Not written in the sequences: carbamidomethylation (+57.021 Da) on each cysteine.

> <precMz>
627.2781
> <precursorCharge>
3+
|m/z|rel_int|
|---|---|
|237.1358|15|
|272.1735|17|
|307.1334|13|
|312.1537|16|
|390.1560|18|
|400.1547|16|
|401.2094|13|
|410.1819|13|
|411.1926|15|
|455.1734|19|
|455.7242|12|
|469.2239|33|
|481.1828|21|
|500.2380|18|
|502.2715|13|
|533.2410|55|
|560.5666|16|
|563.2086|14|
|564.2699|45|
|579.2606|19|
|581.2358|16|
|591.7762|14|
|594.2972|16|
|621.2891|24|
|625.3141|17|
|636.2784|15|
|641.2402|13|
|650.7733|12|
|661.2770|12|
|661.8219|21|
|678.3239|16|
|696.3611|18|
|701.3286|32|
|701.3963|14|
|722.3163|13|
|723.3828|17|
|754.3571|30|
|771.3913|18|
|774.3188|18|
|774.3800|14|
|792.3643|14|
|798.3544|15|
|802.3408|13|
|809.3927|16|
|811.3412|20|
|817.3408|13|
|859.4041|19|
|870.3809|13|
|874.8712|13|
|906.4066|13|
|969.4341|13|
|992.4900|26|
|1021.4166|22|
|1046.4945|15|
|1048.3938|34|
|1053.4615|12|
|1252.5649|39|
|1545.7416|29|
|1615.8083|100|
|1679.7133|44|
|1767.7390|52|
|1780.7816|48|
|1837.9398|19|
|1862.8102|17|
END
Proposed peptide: unassigned
Neutral mass: 1878.812 Da

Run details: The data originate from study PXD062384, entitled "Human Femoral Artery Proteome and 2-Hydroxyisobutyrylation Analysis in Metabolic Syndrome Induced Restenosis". This one is from Homo sapiens. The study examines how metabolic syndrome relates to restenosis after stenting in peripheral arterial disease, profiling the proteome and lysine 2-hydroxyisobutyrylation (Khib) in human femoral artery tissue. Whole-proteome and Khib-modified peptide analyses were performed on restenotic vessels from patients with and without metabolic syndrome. The digest was prepared with trypsin. The instrument used was timsTOF Pro. The peak lists were processed by MaxQuant, which moves fragments of known charge to their 1+ m/z.